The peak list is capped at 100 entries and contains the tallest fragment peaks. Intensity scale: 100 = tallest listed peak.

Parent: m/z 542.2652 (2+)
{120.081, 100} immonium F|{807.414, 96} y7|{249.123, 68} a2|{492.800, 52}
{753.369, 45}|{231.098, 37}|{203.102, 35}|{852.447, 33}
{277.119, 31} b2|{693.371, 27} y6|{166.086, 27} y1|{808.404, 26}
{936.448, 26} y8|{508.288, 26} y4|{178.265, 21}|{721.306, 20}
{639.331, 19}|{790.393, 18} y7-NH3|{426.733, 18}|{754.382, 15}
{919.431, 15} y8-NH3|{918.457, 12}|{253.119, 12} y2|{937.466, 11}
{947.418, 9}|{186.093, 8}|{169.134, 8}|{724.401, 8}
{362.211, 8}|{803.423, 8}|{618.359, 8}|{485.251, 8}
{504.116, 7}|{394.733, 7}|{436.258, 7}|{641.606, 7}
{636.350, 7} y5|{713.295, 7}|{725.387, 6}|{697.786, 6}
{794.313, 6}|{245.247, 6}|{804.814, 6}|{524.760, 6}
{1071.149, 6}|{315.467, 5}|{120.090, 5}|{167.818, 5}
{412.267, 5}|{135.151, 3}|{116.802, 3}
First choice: FENGQRVSF
Probability: 99%
Alternative assignments: -
PTMs: none
Molecular formula: C48H70N14O15
Mass error: +1.2 ppm
Matched intensity: 47%
Protein match: C-type lectin domain family 11 member A (CLEC11A, Q9Y240)
Taxon: Homo sapiens

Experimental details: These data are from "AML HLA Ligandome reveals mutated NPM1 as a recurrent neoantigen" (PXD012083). Organism: Homo sapiens. Sample conditions: clinical group: acute myeloid leukemia; extract: HLA-bound peptides (immunoprecipitation). Enzyme field: none; sample not digested. The fragmentation method was HCD.